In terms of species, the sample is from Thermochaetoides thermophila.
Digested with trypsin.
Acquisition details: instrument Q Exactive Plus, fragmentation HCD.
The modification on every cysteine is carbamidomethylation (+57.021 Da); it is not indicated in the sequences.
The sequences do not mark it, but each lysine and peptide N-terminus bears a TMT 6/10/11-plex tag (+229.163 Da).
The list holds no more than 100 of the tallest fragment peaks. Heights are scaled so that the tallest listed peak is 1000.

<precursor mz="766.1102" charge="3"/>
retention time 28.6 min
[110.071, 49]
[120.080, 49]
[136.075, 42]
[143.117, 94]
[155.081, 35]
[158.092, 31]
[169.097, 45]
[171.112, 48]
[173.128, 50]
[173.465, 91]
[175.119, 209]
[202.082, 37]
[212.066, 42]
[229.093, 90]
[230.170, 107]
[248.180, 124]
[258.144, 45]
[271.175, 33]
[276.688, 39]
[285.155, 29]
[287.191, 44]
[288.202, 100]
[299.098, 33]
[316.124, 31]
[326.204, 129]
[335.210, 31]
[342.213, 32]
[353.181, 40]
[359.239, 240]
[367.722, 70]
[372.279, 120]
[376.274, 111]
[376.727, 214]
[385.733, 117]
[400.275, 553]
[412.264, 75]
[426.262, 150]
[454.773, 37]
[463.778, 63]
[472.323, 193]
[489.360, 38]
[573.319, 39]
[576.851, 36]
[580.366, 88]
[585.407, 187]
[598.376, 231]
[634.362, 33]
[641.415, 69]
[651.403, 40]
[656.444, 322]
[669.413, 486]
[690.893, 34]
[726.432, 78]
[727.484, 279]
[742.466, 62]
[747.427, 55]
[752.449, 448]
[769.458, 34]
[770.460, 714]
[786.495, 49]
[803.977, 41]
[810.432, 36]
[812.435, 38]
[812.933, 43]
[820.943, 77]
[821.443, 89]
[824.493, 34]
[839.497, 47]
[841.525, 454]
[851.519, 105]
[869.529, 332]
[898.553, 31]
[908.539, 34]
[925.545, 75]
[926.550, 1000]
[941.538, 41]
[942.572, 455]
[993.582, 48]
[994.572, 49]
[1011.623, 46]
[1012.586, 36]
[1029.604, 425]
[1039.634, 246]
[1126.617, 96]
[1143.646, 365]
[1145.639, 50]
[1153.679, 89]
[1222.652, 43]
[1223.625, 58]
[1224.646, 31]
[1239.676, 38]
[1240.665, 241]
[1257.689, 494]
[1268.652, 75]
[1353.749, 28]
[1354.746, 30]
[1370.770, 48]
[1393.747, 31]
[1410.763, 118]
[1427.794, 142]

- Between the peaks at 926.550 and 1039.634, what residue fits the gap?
  The difference is 113.084, which corresponds to leucine or isoleucine (L/I), residue mass 113.084.

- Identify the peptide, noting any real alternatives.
  GIPTATVGINNSTNAALLAIR (very high, 99%)

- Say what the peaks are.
  m/z 143.117: int(GI-CO)
m/z 158.092: y1-NH3
m/z 171.112: int(GI)
m/z 175.119: y1
m/z 202.082: int(NS)
m/z 229.093: int(NN)
m/z 230.170: intact tag
m/z 258.144: int(TVG)
m/z 271.175: y2-NH3
m/z 285.155: int(GIN)
m/z 287.191: b1
m/z 288.202: y2
m/z 316.124: int(NNS)
m/z 342.213: y3-NH3
m/z 359.239: y3
m/z 372.279: a2
m/z 400.275: b2
m/z 472.323: y4
m/z 580.366: b4-H2O
m/z 585.407: y5
m/z 598.376: b4
m/z 641.415: a5
m/z 651.403: b5-H2O
m/z 656.444: y6
m/z 669.413: b5
m/z 727.484: y7
m/z 742.466: a6
m/z 752.449: b6-H2O
m/z 770.460: b6
m/z 824.493: y8-NH3
m/z 841.525: y8
m/z 851.519: b7-H2O
m/z 869.529: b7
m/z 898.553: a8
m/z 908.539: b8-H2O
m/z 925.545: y9-NH3
m/z 926.550: b8
m/z 942.572: y9
m/z 1012.586: y10-NH3
m/z 1029.604: y10
m/z 1039.634: b9
m/z 1126.617: y11-NH3
m/z 1143.646: y11
m/z 1153.679: b10
m/z 1239.676: y12-H2O
m/z 1240.665: y12-NH3
m/z 1257.689: y12
m/z 1353.749: y13-NH3
m/z 1354.746: b12
m/z 1370.770: y13
m/z 1410.763: y14-NH3
m/z 1427.794: y14